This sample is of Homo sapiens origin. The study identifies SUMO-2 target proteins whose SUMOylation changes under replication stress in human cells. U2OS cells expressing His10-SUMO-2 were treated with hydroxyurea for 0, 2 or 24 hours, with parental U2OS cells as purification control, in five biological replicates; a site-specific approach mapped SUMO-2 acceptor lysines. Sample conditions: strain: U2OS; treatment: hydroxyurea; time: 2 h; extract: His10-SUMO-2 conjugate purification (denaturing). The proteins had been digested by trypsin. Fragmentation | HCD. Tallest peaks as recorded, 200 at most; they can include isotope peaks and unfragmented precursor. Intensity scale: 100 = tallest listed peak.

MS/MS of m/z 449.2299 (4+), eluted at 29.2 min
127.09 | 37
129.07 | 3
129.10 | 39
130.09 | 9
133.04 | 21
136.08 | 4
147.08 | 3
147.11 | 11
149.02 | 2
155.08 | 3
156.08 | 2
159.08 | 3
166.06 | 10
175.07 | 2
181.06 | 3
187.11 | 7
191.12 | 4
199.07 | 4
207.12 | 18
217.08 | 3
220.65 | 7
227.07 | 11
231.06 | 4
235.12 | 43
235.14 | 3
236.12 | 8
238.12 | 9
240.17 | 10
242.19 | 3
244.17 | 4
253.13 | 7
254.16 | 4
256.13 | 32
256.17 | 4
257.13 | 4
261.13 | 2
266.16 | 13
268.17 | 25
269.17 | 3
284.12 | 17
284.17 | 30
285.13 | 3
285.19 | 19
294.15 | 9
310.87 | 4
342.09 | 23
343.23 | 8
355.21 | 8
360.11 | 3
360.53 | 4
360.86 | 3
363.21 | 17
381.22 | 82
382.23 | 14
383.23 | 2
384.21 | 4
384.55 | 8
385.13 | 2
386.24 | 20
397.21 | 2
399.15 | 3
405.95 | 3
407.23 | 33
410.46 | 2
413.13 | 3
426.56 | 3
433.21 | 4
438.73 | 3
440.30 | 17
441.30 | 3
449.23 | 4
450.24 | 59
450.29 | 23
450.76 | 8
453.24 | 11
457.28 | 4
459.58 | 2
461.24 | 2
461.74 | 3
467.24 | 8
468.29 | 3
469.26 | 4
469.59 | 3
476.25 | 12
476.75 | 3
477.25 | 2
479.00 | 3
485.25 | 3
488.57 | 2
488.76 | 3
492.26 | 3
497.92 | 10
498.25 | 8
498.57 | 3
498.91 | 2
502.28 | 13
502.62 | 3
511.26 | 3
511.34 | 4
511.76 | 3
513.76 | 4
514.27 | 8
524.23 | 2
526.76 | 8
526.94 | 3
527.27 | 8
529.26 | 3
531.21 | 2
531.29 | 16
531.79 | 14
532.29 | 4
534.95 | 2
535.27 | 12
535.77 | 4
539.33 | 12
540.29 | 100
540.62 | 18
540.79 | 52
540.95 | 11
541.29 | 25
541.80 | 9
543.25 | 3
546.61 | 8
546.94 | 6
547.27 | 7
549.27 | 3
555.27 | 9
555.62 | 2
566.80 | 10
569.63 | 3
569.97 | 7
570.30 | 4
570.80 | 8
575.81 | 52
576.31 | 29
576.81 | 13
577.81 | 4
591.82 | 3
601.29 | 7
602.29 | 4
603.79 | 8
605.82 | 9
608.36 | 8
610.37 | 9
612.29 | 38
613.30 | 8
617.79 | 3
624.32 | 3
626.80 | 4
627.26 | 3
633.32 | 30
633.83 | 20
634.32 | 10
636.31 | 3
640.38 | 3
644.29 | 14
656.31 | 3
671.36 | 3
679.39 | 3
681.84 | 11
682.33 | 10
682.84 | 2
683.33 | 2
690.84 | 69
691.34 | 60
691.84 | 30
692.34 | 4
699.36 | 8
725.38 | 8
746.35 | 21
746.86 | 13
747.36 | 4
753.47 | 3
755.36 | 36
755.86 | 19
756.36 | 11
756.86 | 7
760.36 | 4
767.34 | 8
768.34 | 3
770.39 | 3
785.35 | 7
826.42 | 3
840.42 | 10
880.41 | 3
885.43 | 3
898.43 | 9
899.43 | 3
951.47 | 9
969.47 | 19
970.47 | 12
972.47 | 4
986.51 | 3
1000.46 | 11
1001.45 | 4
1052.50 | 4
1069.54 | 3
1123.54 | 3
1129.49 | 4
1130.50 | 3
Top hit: (+43.01)-IKEDDAPRTIAC(+57.02)PHK, confident
Elemental formula: C75H124N24O25S
Error: +0.8 ppm
Share of listed intensity explained: 61%
Protein match: Transcriptional repressor protein YY1 (YY1, P25490)
Taxon: Homo sapiens
Precursor neutral mass: 1792.890 Da
Residues whose order the peaks leave open: P7-R8, A11-C12
Annotation:
m/z 129.10: a1
m/z 130.09: y1-NH3
m/z 133.04: imm. C(cam)
m/z 147.11: y1
m/z 191.12: y3++
m/z 207.12: int PH-CO
m/z 231.06: int DD
m/z 235.12: int PH
m/z 236.12: int PH isotope
m/z 254.16: int PR
m/z 256.13: b4-H2O++
m/z 266.16: y2-H2O
m/z 268.17: b2-NH3
m/z 269.17: b2-NH3 isotope
m/z 284.12: int DAP
m/z 284.17: y2
m/z 285.13: int DAP isotope
m/z 285.19: b2
m/z 342.09: int EDD-H2O
m/z 355.21: int PRT
m/z 360.11: int EDD
m/z 360.53: y9+++
m/z 360.86: y9+++ isotope
m/z 363.21: y3-H2O
m/z 381.22: y3
m/z 382.23: y3 isotope
m/z 384.21: y10+++
m/z 386.24: a3
m/z 397.21: b3-NH3
m/z 399.15: int DDAP
m/z 449.23: precursor++++
m/z 468.29: int PRTI
m/z 526.76: b9-NH3++
m/z 529.26: b4
m/z 531.29: y9-H2O++
m/z 531.79: y9-H2O++ isotope
m/z 532.29: y9-H2O++ 2nd isotope
m/z 535.27: b9++
m/z 535.77: b9++ isotope
m/z 539.33: int PRTIA
m/z 540.29: y9++
m/z 540.79: y9++ isotope
m/z 546.61: y14+++
m/z 566.80: y10-H2O++
m/z 575.81: y10++
m/z 576.31: y10++ isotope
m/z 576.81: y10++ 2nd isotope
m/z 612.29: y5
m/z 613.30: y5 isotope
m/z 624.32: y11-H2O++
m/z 627.26: b5-NH3
m/z 633.32: y11++
m/z 633.83: y11++ isotope
m/z 634.32: y11++ 2nd isotope
m/z 644.29: b5
m/z 681.84: y12-H2O++
m/z 682.33: y12-NH3++
m/z 690.84: y12++
m/z 691.34: y12++ isotope
m/z 691.84: y12++ 2nd isotope
m/z 692.34: y12++ 3rd isotope
m/z 699.36: int PRTIAC(+57.02)
m/z 725.38: y6
m/z 746.35: y13-H2O++
m/z 746.86: y13-H2O++ isotope
m/z 747.36: y13-H2O++ 2nd isotope
m/z 755.36: y13++
m/z 755.86: y13++ isotope
m/z 756.36: y13++ 2nd isotope
m/z 756.86: y13++ 3rd isotope
m/z 826.42: y7
m/z 1052.50: b9-NH3
m/z 1069.54: b9